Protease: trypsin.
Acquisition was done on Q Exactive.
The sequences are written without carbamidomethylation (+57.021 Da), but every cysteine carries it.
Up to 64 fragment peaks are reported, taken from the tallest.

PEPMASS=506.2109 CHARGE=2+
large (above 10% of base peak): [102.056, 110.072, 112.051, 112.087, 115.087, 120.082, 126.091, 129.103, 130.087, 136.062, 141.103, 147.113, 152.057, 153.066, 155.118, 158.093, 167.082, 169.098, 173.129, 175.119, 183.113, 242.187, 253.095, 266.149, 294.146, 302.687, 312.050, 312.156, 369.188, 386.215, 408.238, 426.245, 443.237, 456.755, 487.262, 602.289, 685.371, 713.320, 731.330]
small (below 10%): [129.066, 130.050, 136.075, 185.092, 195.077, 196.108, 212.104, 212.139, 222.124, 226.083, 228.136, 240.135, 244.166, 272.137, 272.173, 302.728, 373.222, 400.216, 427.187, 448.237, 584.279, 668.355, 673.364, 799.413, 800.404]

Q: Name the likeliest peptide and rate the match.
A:
1. S(ph)LEDTPNR - 99%

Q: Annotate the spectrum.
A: y(1)+ (175.119), y(4)+ (487.262), b(3)-H3PO4+ (312.156), y(3)+ (386.215), y(5)+ (602.289), imm(E) (102.056), b(2)-H3PO4+ (183.113), y(6)+ (731.330), imm(R-NH3) (112.087), y(6)-H2O+ (713.320), y(1)-NH3+ (158.093), y(3)-NH3+ (369.188), a(2)+ (253.095), y(2)-NH3+ (272.137), y(5)-H2O+ (584.279), b(4)-H3PO4+ (427.187)

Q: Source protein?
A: Telomere silencing protein Zds1 (NCU09860, V5ILL7), residues 453 to 460.

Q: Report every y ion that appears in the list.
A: y1, y3, y4, y5 and y6.

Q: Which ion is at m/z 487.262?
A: That's y(4)+ at m/z 487.262, in other words the last 4 residues (TPNR), charge 1+.

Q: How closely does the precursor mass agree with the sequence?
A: The calculated value is m/z 506.2108, and the resulting error is +0.2 ppm.